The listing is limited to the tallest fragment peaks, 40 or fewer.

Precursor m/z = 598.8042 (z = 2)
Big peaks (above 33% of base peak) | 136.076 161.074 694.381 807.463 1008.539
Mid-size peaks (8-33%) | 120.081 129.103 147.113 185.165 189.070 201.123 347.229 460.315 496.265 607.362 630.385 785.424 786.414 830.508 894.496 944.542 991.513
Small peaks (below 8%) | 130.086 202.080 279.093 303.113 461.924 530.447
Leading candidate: GMNSLSM[Oxidation]LSLK, probability 0.99
Elemental formula: C49H89N13O17S2
Calculated monoisotopic mass: 1195.5941 Da
Intensity explained: 78%
Cleavages seen: 7 of 10
Protein: Connectin-like (LOC113496187, A0A7E5VS15)
Species: Trichoplusia ni
Observed mass: 1195.594 Da
Order taken from the database: G1-M2, S6-M7, S9-L10
Ion assignments:
- y1+, 147.113
- y3+, 347.229
- y4+, 460.315
- y6+, 694.381
- y7+, 807.463
- y8+, 894.496
- y9+, 1008.539
- b2+, 189.070
- b3+, 303.113
- y1-H2O+, 129.103
- y1-NH3+, 130.086
- y6-CH4SO+, 630.385
- y9-CH4SO+, 944.542
- y9-NH3+, 991.513
- y9-NH3++, 496.265
- a2+, 161.074
- SL internal, 201.123
- NS internal, 202.080

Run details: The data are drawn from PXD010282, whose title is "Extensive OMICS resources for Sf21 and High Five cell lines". The study's record names Spodoptera frugiperda and Trichoplusia ni. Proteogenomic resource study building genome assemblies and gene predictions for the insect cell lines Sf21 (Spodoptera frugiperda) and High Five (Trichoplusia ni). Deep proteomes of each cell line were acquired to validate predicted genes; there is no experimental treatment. The sample: strain: High Five; material: cells; extract: tryptic peptides, high pH reversed-phase prefractionated; method: MaxQuant Andromeda peak list, HCD FTMS. Protein cleavage by trypsin. These are deconvoluted peaks, so an ion of higher charge, the precursor included, can appear at its 1+ m/z.